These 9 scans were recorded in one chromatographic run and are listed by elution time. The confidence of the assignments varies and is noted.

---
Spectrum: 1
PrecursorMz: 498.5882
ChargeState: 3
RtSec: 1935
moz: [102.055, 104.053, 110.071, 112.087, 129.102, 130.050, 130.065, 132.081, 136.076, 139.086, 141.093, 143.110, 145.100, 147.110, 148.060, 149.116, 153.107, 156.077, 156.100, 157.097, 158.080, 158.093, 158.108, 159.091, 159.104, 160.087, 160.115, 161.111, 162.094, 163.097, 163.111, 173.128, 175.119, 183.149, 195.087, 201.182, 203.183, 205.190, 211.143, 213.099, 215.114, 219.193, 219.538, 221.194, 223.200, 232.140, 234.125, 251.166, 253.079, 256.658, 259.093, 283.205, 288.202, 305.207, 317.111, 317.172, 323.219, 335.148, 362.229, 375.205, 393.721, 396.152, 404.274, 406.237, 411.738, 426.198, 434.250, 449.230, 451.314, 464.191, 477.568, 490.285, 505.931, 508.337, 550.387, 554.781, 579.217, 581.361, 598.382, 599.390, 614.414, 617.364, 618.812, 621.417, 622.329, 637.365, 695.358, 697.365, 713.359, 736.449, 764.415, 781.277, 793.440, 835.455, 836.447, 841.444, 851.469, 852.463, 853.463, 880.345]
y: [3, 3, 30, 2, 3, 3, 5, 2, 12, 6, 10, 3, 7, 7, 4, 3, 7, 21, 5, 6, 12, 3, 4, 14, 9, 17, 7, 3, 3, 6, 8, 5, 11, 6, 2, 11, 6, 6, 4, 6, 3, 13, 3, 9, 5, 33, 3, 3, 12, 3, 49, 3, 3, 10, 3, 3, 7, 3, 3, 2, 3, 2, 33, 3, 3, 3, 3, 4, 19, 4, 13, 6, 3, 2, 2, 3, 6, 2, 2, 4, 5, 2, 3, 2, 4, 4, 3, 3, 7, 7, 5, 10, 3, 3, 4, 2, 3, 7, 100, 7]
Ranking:
1. [iTRAQ8plex]-VPIVSDDEC[Carbamidomethyl]R (strong, 85%)
Peaks accounted for: immonium E (102.06), immonium R-NH3 (112.09), y1-NH3+ (158.09), y1+ (175.12), y2+ (335.15), b1+ (404.27), y3+ (464.19), y4+ (579.22), b3+ (614.41), y6+ (781.28), y7+ (880.35)

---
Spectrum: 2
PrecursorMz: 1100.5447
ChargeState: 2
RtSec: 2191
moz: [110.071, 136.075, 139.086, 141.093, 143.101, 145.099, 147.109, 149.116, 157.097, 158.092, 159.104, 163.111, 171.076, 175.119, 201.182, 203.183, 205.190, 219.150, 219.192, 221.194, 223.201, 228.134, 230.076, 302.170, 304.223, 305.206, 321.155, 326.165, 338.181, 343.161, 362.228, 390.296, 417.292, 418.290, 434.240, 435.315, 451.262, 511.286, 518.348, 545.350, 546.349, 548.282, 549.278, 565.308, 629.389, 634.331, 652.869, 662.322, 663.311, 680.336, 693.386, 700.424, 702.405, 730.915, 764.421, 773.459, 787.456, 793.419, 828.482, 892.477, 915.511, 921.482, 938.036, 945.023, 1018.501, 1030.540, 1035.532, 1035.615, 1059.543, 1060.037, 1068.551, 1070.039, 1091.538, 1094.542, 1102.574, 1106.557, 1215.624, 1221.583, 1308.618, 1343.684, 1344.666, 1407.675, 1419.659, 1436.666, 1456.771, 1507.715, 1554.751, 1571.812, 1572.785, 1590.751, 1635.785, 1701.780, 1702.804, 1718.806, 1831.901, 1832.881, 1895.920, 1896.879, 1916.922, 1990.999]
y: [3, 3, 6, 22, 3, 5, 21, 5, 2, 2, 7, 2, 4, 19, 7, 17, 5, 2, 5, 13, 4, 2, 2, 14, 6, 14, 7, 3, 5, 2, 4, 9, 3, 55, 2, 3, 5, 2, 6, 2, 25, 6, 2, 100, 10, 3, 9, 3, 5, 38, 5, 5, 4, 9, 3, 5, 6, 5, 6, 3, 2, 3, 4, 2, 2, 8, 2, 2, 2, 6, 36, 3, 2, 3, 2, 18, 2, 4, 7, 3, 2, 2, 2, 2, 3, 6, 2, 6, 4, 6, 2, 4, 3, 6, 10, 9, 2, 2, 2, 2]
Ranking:
1. [iTRAQ8plex]-LQM[Oxidation]AQSDANQIN[Deamidated]NLYR (very strong, 99%)
Peaks accounted for: immonium Y (136.08), y1-NH3+ (158.09), y1+ (175.12), int NL (228.13), int N[Deamidated]N (230.08), y2-NH3+ (321.16), y2+ (338.18), int IN[Deamidated]N (343.16), a1+ (390.30), b1+ (418.29), y3-NH3+ (434.24), y3+ (451.26), b2+ (546.35), y4-NH3+ (548.28), y4+ (565.31), b3-CH4SO+ (629.39), y5-NH3+ (663.31), y5+ (680.34), b3+ (693.39), b4-CH4SO+ (700.42), b4+ (764.42), y6+ (793.42), b5-CH4SO+ (828.48), b5+ (892.48), y7+ (921.48), y8-NH3+ (1018.50), b7-CH4SO+ (1030.54), y8+ (1035.53), p-CH4SO++ (1068.55), p-H2O++ (1091.54), b7+ (1094.54), y9+ (1106.56), b9-CH4SO+ (1215.62), y10+ (1221.58), y11+ (1308.62), b10-CH4SO+ (1343.68), b10+ (1407.68), y12-NH3+ (1419.66), y12+ (1436.67), b11-CH4SO+ (1456.77), y13+ (1507.72), y14-CH4SO+ (1590.75), b12+ (1635.79), y15-CH4SO+ (1718.81)

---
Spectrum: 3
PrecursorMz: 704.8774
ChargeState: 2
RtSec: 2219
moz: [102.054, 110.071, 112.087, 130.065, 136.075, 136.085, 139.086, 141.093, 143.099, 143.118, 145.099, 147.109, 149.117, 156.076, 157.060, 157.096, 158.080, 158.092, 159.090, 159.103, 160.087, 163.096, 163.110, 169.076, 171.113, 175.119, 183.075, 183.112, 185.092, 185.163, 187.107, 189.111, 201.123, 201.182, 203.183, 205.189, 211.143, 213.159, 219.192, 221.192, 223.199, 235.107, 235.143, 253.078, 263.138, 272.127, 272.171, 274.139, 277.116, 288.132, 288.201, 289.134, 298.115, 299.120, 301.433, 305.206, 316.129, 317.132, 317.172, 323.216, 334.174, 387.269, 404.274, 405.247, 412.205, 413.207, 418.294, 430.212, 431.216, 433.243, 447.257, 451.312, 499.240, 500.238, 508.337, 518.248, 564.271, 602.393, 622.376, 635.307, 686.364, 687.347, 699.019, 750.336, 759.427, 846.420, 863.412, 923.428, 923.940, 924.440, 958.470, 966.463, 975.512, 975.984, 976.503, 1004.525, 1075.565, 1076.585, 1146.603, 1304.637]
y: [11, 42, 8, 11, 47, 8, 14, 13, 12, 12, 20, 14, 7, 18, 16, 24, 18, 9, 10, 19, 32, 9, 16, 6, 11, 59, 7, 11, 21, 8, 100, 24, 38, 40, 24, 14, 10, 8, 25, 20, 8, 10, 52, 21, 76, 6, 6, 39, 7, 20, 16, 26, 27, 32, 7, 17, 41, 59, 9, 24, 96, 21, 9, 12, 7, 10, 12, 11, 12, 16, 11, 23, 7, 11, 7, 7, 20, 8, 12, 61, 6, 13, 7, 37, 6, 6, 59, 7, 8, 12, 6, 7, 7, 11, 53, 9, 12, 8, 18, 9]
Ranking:
1. VYAVIIDAGSTGSR (very strong, 99%)
Peaks accounted for: immonium R-NH3 (112.09), immonium Y (136.08), y1-NH3+ (158.09), y1+ (175.12), a2+ (235.14), b2+ (263.14), b3+ (334.17), a4+ (405.25), b4+ (433.24), int YAVI (447.26), y6+ (564.27), y7+ (635.31), y8+ (750.34), y9+ (863.41), y10+ (976.50), y11+ (1075.57), y12+ (1146.60)

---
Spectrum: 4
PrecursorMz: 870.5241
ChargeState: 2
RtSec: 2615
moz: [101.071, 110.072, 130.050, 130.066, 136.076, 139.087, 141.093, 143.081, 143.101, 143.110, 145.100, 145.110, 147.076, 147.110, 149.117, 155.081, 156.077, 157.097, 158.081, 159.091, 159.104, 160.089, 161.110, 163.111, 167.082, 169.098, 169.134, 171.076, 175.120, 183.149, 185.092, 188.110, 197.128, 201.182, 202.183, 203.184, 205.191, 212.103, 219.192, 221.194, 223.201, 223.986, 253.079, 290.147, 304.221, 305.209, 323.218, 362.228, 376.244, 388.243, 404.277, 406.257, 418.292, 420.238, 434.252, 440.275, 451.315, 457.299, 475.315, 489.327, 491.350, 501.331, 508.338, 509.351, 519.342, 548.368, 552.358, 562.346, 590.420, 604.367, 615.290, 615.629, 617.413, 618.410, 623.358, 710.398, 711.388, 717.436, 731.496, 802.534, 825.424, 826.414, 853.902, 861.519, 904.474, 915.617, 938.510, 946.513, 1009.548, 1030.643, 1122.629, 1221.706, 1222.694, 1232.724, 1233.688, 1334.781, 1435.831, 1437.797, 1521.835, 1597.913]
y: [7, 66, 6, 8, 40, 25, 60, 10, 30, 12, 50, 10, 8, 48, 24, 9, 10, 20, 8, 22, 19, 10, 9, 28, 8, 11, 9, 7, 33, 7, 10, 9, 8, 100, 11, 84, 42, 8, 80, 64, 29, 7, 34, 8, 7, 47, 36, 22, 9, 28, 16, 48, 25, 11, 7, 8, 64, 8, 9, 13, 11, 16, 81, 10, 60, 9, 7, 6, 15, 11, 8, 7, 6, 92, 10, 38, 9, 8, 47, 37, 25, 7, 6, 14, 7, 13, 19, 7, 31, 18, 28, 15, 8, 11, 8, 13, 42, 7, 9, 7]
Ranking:
1. [iTRAQ8plex]-TLVIALDSDGK[iTRAQ8plex] (very strong, 99%)
Peaks accounted for: b1+ (406.26), y1+ (451.32), a2+ (491.35), b2-H2O+ (501.33), y2+ (508.34), b2+ (519.34), a3+ (590.42), b3+ (618.41), y3+ (623.36), y4+ (710.40), b4+ (731.50), b5+ (802.53), y5+ (825.42), p-H2O++ (861.52), b6+ (915.62), y6+ (938.51), y7+ (1009.55), b7+ (1030.64), y8+ (1122.63), y9+ (1221.71), y10+ (1334.78)

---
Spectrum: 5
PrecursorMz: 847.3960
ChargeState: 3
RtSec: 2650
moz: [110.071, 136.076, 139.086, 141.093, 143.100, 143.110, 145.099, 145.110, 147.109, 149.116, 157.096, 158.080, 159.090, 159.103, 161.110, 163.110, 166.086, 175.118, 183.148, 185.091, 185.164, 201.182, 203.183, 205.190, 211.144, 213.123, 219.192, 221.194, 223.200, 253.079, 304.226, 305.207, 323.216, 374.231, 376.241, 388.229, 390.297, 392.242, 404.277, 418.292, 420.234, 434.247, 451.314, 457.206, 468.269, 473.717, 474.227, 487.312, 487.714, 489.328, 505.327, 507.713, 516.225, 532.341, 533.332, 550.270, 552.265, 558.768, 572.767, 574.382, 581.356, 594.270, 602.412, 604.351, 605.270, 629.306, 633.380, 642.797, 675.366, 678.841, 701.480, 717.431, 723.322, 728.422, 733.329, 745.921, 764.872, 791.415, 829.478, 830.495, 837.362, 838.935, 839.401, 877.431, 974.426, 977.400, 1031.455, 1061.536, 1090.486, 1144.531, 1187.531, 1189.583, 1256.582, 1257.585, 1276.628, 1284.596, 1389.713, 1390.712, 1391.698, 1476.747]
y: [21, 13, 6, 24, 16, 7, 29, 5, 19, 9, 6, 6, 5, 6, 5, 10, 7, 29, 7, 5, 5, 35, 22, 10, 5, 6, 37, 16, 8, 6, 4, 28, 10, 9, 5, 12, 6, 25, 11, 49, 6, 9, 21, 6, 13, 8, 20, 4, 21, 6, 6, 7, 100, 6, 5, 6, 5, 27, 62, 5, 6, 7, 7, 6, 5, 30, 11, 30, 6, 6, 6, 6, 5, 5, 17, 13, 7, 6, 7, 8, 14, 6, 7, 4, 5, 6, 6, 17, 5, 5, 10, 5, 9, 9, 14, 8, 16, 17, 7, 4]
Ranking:
1. [iTRAQ8plex]-SPWSN[Deamidated]TYDPPLEDGAMPSDR (moderate, 65%)
2. [iTRAQ8plex]-SPWSNTYDPPLEDGAMPSDR selected as M+1 (very weak, 20%)
Peaks accounted for for the leading candidate: immonium Y (136.08), immonium W (159.09), y1+ (175.12), b1+ (392.24), y4-NH3+ (457.21), y4+ (474.23), y11++ (594.27), y5+ (605.27), y12++ (642.80), b3+ (675.37), y7+ (733.33), b5+ (877.43), y9+ (977.40), y10+ (1090.49), y11+ (1187.53), b8+ (1256.58), b8+ isotope (1257.59), y12+ (1284.60)

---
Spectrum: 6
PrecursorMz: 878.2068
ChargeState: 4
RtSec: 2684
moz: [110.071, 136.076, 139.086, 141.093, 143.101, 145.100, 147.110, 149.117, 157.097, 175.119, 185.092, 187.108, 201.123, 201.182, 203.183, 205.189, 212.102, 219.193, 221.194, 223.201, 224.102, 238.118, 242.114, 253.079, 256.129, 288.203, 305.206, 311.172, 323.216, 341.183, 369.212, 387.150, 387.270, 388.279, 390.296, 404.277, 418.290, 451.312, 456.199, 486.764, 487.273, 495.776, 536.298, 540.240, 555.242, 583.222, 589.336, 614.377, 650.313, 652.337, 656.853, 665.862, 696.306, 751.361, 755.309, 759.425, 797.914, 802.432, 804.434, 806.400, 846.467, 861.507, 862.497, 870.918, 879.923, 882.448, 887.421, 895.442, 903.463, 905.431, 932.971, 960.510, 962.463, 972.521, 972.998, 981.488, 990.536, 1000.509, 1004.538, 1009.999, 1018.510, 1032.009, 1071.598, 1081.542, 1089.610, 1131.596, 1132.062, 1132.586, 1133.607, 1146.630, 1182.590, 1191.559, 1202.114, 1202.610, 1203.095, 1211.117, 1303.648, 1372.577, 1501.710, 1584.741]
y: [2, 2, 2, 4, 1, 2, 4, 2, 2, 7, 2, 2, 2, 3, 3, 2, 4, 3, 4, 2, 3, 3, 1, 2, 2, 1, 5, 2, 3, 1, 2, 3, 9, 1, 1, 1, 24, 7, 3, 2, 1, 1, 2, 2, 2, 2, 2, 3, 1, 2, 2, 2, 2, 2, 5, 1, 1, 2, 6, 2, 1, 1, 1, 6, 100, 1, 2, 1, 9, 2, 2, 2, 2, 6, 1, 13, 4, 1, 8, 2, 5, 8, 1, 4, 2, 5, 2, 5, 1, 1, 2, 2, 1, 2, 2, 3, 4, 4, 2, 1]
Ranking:
1. [iTRAQ8plex]-LPSSDVSVGTTVTPTGW[Trp->Kynurenin]GRPSDSASGISDVLR (strong, 85%)
Peaks accounted for: y1+ (175.12), int PTG-H2O (238.12), int PTG (256.13), y2+ (288.20), int PSSD (387.15), y3+ (387.27), a1+ (390.30), b1+ (418.29), y5+ (589.34), y13++ (652.34), y7+ (759.43), b5+ (804.43), y8+ (846.47), y17++ (882.45), y18++ (932.97), b7-H2O+ (972.52), y19++ (981.49), b7+ (990.54), y10+ (1004.54), y20++ (1032.01), b8-H2O+ (1071.60), y21++ (1081.54), b8+ (1089.61), y22++ (1132.06), b9+ (1146.63), y23++ (1182.59), y24-H2O++ (1202.11), y24-H2O++ isotope (1202.61), y24++ (1211.12), y13+ (1303.65)

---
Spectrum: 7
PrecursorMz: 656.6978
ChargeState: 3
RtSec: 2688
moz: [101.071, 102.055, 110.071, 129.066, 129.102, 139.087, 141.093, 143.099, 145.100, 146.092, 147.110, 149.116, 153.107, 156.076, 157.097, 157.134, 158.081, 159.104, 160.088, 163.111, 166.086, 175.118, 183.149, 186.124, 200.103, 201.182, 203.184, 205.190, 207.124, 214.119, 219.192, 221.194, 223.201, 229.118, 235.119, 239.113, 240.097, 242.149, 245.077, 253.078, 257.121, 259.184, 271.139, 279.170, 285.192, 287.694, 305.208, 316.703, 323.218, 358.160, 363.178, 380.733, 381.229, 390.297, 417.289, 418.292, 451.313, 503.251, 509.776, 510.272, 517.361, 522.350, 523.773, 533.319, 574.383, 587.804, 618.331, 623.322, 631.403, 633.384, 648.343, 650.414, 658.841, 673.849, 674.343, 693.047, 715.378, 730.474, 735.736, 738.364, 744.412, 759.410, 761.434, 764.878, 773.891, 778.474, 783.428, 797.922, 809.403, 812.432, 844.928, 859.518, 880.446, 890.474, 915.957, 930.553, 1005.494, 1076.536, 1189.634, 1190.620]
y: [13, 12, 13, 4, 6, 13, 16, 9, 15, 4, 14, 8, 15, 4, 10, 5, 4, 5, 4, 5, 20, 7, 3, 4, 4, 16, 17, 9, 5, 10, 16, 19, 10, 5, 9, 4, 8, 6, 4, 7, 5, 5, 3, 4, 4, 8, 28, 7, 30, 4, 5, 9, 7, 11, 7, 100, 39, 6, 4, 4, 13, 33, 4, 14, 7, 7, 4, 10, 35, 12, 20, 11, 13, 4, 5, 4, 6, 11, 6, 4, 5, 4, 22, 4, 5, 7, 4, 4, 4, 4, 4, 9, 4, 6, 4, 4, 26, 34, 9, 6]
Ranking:
1. [iTRAQ8plex]-LN[Deamidated]DLEDALQQAK[iTRAQ8plex] selected as M+1 (strong, 85%)
Peaks accounted for: immonium Q (101.07), immonium E (102.06), whole tag (305.21), int DLE (358.16), y4-NH3++ (381.23), a1+ (390.30), b1+ (418.29), y1+ (451.31), y2+ (522.35), b2+ (533.32), y3-NH3+ (633.38), b3+ (648.34), y3+ (650.41), b4-NH3+ (744.41), b4+ (761.43), y4+ (778.47), b5+ (890.47), b6+ (1005.49), b7+ (1076.54), b8+ (1189.63)

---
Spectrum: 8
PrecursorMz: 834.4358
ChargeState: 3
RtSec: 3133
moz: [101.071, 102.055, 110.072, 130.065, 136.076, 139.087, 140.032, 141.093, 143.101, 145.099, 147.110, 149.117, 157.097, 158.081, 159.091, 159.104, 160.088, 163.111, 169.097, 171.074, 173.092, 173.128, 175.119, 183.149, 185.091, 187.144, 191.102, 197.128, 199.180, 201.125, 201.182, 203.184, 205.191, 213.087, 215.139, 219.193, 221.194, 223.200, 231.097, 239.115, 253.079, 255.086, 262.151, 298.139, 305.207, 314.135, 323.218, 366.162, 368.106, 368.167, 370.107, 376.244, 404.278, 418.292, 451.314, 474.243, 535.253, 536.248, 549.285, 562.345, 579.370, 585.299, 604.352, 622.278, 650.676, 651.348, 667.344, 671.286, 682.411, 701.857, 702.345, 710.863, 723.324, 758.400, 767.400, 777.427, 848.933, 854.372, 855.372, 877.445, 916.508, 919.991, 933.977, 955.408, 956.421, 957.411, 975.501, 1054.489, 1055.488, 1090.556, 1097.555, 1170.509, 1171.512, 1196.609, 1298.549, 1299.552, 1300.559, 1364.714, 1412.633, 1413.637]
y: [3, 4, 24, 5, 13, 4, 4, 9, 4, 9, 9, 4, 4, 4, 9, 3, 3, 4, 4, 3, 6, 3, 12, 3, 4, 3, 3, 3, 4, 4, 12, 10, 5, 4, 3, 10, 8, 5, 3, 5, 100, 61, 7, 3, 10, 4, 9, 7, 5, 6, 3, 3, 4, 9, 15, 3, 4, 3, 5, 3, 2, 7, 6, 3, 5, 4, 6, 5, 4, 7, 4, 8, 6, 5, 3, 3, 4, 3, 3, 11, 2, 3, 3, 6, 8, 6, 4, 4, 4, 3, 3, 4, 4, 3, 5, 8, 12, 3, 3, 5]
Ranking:
1. [iTRAQ8plex]-TYLHYDVHSLYGLTETIAT (strong, 85%)
Peaks accounted for: y1-H2O+ (102.06), immonium H (110.07), immonium Y (136.08), y2-H2O+ (173.09), y2+ (191.10), b6++ (549.29), b8++ (667.34), b3+ (682.41), b9-H2O++ (701.86), b9++ (710.86), b10-H2O++ (758.40), b10++ (767.40), b11++ (848.93), b12++ (877.45), b13++ (933.98), b14-H2O++ (975.50), b16-H2O++ (1090.56), b6+ (1097.56), b7+ (1196.61)

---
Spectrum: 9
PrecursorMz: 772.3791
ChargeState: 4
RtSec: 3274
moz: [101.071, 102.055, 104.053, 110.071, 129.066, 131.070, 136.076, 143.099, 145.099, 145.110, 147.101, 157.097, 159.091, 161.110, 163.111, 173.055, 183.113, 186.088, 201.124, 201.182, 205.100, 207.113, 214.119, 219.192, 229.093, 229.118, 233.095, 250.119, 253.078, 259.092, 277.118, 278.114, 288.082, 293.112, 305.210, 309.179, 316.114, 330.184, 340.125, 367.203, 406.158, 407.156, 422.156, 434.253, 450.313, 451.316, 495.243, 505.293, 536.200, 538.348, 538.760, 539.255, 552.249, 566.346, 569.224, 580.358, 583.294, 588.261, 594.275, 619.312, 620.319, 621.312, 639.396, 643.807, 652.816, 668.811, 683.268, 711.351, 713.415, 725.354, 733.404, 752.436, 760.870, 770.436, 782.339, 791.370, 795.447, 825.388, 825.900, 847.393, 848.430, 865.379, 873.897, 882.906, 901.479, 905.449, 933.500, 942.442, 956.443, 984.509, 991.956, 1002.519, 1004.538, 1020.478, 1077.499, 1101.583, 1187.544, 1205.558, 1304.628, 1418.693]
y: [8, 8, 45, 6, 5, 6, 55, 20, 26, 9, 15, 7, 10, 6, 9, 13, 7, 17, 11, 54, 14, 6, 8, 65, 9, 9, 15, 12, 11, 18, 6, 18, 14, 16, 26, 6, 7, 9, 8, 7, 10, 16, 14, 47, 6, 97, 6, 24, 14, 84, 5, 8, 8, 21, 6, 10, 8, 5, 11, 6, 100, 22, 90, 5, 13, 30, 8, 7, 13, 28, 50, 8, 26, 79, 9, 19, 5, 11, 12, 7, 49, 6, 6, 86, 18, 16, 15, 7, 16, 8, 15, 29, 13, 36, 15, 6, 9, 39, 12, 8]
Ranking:
1. [iTRAQ8plex]-YDVLHEC[Carbamidomethyl]DIAEDFAVAYGFDK[iTRAQ8plex] selected as M+1 (very strong, 99%)
Peaks accounted for: immonium E (102.06), immonium H (110.07), immonium Y (136.08), whole tag (305.21), int AED (316.11), y1+ (451.32), y2+ (566.35), b2+ (583.29), b8++ (668.81), y3+ (713.42), b9++ (725.35), y4-H2O+ (752.44), b10++ (760.87), y4+ (770.44), b4+ (795.45), b11++ (825.39), b12-H2O++ (873.90), b12++ (882.91), y5+ (933.50), b13++ (956.44), b14++ (991.96), y6+ (1004.54), y16++ (1077.50)

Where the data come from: Origin (species): Penaeus vannamei. Sample details: material: hepatopancreas; treatment: white spot syndrome virus infection; time: 12 h post infection. Proteolysis was carried out with trypsin. Spectra from Q Exactive HF.